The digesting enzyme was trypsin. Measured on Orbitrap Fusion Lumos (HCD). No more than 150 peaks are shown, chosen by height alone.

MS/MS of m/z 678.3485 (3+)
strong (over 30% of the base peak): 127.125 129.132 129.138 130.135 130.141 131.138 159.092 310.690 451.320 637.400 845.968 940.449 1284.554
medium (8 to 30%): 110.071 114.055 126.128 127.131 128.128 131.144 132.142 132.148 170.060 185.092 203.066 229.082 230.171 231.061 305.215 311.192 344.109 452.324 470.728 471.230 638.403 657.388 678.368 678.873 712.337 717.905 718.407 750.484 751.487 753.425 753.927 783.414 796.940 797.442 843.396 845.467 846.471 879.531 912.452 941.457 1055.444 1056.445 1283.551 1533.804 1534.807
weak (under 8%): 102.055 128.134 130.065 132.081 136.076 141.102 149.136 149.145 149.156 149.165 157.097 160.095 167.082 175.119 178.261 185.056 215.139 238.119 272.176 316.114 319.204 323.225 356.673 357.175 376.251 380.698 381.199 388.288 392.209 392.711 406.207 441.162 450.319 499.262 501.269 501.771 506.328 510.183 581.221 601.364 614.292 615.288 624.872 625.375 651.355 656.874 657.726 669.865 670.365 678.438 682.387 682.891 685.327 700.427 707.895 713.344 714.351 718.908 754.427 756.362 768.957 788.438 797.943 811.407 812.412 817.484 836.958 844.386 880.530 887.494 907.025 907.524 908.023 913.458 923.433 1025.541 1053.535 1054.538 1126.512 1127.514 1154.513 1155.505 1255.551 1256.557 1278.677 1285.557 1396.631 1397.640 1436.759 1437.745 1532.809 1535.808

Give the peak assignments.
102.06  imm E
114.06  b1
126.13  reporter
127.13  reporter
127.13  reporter
128.13  reporter
128.13  reporter
129.13  reporter
129.14  reporter
130.14  reporter
130.14  reporter
131.14  reporter
131.14  reporter
132.14  reporter
132.15  reporter
157.10  internal PS-CO
159.09  imm W
160.10  imm W+i
167.08  internal PS-H2O
185.09  internal PS
203.07  internal DD-CO
229.08  b2
231.06  internal DD
305.22  cleaved tag
310.69  y2-NH3²⁺
311.19  y2-NH3²⁺+i
316.11  a3
319.20  y2²⁺
344.11  b3
441.16  b4
451.32  y1
452.32  y1+i
499.26  internal RNVE
510.18  b5-H2O
581.22  b6-H2O
624.87  y7²⁺
625.38  y7²⁺+i
637.40  y2
638.40  y2+i
682.39  y8²⁺
682.89  y8²⁺+i
717.91  y9²⁺
718.41  y9²⁺+i
718.91  y9²⁺+2i
750.48  y3
751.49  y3+i
753.43  y10²⁺
753.93  y10²⁺+i
754.43  y10²⁺+2i
796.94  y11²⁺
797.44  y11²⁺+i
797.94  y11²⁺+2i
836.96  y12-NH3²⁺
845.47  y12²⁺
845.97  y12²⁺+i
846.47  y12²⁺+2i
879.53  y4
880.53  y4+i
1055.44  b10
1056.45  b10+i
1126.51  a11
1127.51  a11+i
1154.51  b11
1255.55  a12
1256.56  a12+i
1283.55  b12
1284.55  b12+i
1285.56  b12+2i
1396.63  b13
1397.64  b13+i

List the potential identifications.
[Acetyl]-ADDPSAADRNVEIWK[TMTpro]
Match probability: 0.99
Other contenders: none found

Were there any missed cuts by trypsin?
The number of missed sites is 1: after R9.